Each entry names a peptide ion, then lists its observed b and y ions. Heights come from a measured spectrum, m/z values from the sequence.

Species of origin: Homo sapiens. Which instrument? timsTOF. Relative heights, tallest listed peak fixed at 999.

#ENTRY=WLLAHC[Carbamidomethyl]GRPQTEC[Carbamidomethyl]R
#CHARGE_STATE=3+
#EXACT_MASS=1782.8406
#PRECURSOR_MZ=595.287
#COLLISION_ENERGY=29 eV
  300.171  117 = b2
  335.150  60 = y2
  413.255  274 = b3
  464.192  135 = y3
  484.292  175 = b4
  497.756  123 = b8^2
  502.241  166 = y8^2
  565.240  75 = y4
  582.256  189 = y9^2
  621.351  130 = b5
  650.785  238 = y10^2
  686.304  752 = y11^2
  693.298  84 = y5
  725.356  207 = b12^2
  742.846  999 = y12^2
  781.381  60 = b6
  790.351  105 = y6
  799.388  238 = y13^2

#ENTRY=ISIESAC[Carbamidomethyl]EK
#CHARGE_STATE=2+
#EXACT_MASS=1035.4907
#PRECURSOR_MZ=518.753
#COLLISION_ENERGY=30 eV
  436.186  557 = y3
  507.223  307 = y4
  594.255  999 = y5
  723.298  949 = y6
  836.382  685 = y7
  923.414  885 = y8

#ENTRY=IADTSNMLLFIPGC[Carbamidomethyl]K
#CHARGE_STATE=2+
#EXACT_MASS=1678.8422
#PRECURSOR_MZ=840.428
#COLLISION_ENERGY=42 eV
  300.155  542 = b3
  307.143  733 = y2
  364.165  521 = y3
  401.203  882 = b4
  461.218  829 = y4
  574.302  361 = y5
  721.370  468 = y6
  733.319  457 = b7
  834.454  882 = y7
  846.403  584 = b8
  947.538  999 = y8
  959.487  308 = b9
  1192.622  383 = y10
  1279.654  542 = y11
  1495.728  776 = y13
  1566.766  446 = y14

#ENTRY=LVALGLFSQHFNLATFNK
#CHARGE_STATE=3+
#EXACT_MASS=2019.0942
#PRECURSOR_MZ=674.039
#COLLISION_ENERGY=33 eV
  284.197  660 = b3
  408.224  451 = y3
  454.302  894 = b5
  509.272  612 = y4
  533.806  765 = b10^2
  580.309  419 = y5
  653.831  749 = y11^2
  693.393  379 = y6
  727.365  532 = y12^2
  783.907  758 = y13^2
  807.436  395 = y7
  812.418  741 = y14^2
  868.960  999 = y15^2
  904.478  637 = y16^2
  954.012  596 = y17^2
  954.504  322 = y8
  1091.563  379 = y9
  1219.622  72 = y10
  1306.654  338 = y11

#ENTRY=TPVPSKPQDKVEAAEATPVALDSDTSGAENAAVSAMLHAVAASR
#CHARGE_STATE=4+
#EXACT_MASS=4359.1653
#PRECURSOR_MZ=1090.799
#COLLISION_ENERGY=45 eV
  404.225  817 = y4
  503.294  451 = y5
  557.295  682 = y11^2
  574.331  432 = y6
  606.830  826 = y12^2
  610.356  451 = b6
  653.854  960 = b12^2
  711.390  528 = y7
  824.474  682 = y8
  824.931  86 = b16^2
  875.455  893 = b17^2
  950.494  634 = b9
  955.514  317 = y9
  957.479  970 = y20^2
  973.515  509 = b19^2
  1009.034  355 = b20^2
  1058.508  999 = y22^2
  1172.563  509 = y24^2
  1306.143  538 = y27^2
  1318.158  739 = b26^2
  1356.667  528 = y28^2
  1597.812  845 = y16

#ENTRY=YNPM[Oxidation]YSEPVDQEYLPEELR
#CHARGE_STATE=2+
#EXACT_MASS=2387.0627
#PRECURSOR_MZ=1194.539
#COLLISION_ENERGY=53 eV
  288.203  479 = y2
  417.246  76 = y3
  522.202  445 = b4
  546.288  562 = y4
  643.341  999 = y5
  685.265  546 = b5
  756.425  571 = y6
  772.297  722 = b6
  901.340  546 = b7
  919.488  411 = y7
  1048.531  210 = y8
  1097.461  562 = b9
  1176.589  101 = y9
  1291.616  92 = y10

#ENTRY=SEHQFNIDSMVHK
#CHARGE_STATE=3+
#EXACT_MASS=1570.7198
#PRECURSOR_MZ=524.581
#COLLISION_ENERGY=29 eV
  284.172  426 = y2
  354.141  882 = b3
  428.701  407 = b7^2
  482.199  339 = b4
  514.281  376 = y4
  601.313  999 = y5
  629.268  222 = b5
  678.330  604 = y11^2
  716.340  721 = y6
  743.311  481 = b6
  829.424  401 = y7
  943.467  191 = y8
  1090.535  185 = y9

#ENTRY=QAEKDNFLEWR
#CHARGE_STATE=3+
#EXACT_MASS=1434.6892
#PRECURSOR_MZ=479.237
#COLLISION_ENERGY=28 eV
  361.198  165 = y2
  490.235  999 = y7^2
  490.241  412 = y3
  603.325  517 = y4
  686.310  216 = b6
  750.393  128 = y5
  833.379  125 = b7
  864.436  172 = y6
  979.463  128 = y7

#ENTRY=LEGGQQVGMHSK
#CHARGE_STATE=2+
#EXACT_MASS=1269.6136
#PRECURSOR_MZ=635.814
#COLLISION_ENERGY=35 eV
  243.134  301 = b2
  300.155  439 = b3
  371.204  331 = y3
  485.235  60 = b5
  502.244  313 = y4
  559.266  999 = y5
  613.294  559 = b6
  658.334  644 = y6
  769.384  626 = b8
  786.393  530 = y7
  971.473  301 = y9
  1028.494  54 = y10
  1037.483  205 = b10
  1157.537  548 = y11

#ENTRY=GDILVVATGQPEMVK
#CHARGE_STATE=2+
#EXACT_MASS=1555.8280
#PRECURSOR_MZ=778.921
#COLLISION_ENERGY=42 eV
  246.181  568 = y2
  286.140  636 = b3
  377.222  469 = y3
  399.224  530 = b4
  498.292  500 = b5
  506.264  257 = y4
  597.361  833 = b6
  603.317  999 = y5
  668.398  363 = b7
  788.397  462 = y7
  889.445  666 = y8
  960.482  348 = y9
  1059.550  272 = y10
  1158.619  583 = y11
  1271.703  379 = y12

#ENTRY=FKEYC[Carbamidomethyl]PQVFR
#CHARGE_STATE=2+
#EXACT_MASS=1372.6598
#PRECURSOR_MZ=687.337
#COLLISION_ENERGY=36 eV
  276.171  441 = b2
  322.187  999 = y2
  405.213  441 = b3
  421.256  306 = y3
  549.314  270 = y4
  568.277  317 = b4
  646.367  476 = y5
  728.307  470 = b5
  806.398  300 = y6
  825.360  364 = b6
  953.419  370 = b7
  969.461  223 = y7
  1052.487  470 = b8
  1098.504  617 = y8
  1226.599  264 = y9